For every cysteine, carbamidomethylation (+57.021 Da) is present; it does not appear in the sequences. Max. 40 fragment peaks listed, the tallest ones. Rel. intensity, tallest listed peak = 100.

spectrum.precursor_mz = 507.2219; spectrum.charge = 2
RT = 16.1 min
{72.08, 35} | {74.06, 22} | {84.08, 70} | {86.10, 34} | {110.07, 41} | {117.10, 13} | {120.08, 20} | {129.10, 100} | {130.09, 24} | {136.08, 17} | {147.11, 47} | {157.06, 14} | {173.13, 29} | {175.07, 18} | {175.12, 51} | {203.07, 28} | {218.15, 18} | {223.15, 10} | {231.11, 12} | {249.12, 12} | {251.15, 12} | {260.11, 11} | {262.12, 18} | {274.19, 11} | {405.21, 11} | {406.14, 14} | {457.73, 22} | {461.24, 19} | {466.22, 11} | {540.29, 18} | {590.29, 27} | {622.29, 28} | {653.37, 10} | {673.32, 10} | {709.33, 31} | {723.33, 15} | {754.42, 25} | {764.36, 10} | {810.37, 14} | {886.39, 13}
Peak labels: 175.12 -> y1 +R | 461.24 -> y4 +NTA | 590.29 -> y5 +E | 673.32 -> y6-CH4SO | 406.14 -> b3-H2O | 249.12 -> a2 | 74.06 -> immonium T | 120.08 -> immonium F
Proposed peptide: EFM[Oxidation]ENTAR
Assignment confidence: high
Could also be: SDTSGNFER isolated at M+1 (very low)
Different peptides fit this precursor.
Mods: oxidation on M3
Calculated mass: 1012.4284 Da
Precursor mass error: +0.8 ppm
Backbone bonds with an ion: 3 of 7
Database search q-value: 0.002
Protein match: Microtubule-actin cross-linking factor 1 (A0A7M7Q4I4)
Position in protein: 7591-7598
Species: Nasonia vitripennis
Measured neutral mass: 1012.429 Da

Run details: Biological source: Nasonia vitripennis. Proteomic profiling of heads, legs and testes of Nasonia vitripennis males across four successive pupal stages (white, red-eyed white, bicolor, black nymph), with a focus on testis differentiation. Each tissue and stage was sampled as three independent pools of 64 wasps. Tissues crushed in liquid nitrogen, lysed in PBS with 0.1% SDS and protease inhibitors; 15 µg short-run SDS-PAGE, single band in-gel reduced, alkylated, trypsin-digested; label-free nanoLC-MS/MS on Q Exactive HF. Digestion protease: trypsin. What were the spectra measured on? Q Exactive HF.